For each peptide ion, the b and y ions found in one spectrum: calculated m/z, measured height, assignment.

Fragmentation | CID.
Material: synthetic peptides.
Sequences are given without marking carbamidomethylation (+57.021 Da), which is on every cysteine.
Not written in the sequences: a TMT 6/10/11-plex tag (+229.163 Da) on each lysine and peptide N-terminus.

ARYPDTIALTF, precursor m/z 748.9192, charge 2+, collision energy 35
267.134 1 y_2
416.729 7 b_5(2+)
467.253 1 b_6(2+)
523.795 3 b_7(2+)
559.314 21 b_8(2+)
615.856 14 b_9(2+)
620.372 1 b_3
666.380 22 b_10(2+)
717.424 100 b_4
832.451 3 b_5
1046.583 2 b_7
1117.620 4 b_8
1230.704 3 b_9

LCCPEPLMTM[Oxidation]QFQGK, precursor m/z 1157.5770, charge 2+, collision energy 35
433.297 14 y_2
503.285 14 b_2
561.356 14 y_3
663.316 43 b_3
708.424 14 y_4
889.411 100 b_5
1084.566 14 y_7
1099.548 29 b_7
1230.588 29 b_8
1425.743 43 y_10
1651.839 29 y_12

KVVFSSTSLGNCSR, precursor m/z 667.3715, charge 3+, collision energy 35
262.151 3 y_2
294.218 31 b_1(2+)
343.752 64 b_2(2+)
353.669 3 y_6(2+)
393.286 100 b_3(2+)
422.182 6 y_3
466.820 72 b_4(2+)
491.225 3 y_9(2+)
510.336 47 b_5(2+)
534.741 3 y_10(2+)
536.225 12 y_4
553.852 50 b_6(2+)
587.428 14 b_1
593.246 75 y_5
604.376 50 b_7(2+)
608.275 4 y_11(2+)
647.892 72 b_8(2+)
657.809 22 y_12(2+)
686.497 10 b_2
704.434 22 b_9(2+)
706.330 31 y_6
707.343 10 y_13(2+)
732.945 21 b_10(2+)
785.565 11 b_3
789.966 14 b_11(2+)
793.362 49 y_7
869.982 11 b_12(2+)
894.410 29 y_8
913.498 22 b_13(2+)
932.633 7 b_4
981.442 29 y_9
1019.665 3 b_5
1068.474 38 y_10
1106.697 3 b_6
1207.745 1 b_7
1215.542 46 y_11
1314.611 14 y_12
1413.679 4 y_13

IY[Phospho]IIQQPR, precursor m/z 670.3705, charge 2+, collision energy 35
272.172 50 y_2
343.254 22 b_1
400.230 46 y_3
528.289 27 y_4
586.284 15 b_2
641.373 23 y_5
699.368 25 b_3
754.457 15 y_6
812.452 54 b_4
940.511 94 b_5
997.487 38 y_7
1068.569 100 b_6
1165.622 9 b_7

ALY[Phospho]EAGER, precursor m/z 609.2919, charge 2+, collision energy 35
175.119 7 y_1
301.207 19 b_1
304.162 8 y_2
361.183 14 y_3
414.291 15 b_2
432.220 52 y_4
459.192 1 y_7(2+)
561.263 100 y_5
657.321 11 b_3
786.364 56 b_4
804.292 9 y_6
857.401 33 b_5
914.422 21 b_6
917.376 20 y_7
1043.465 44 b_7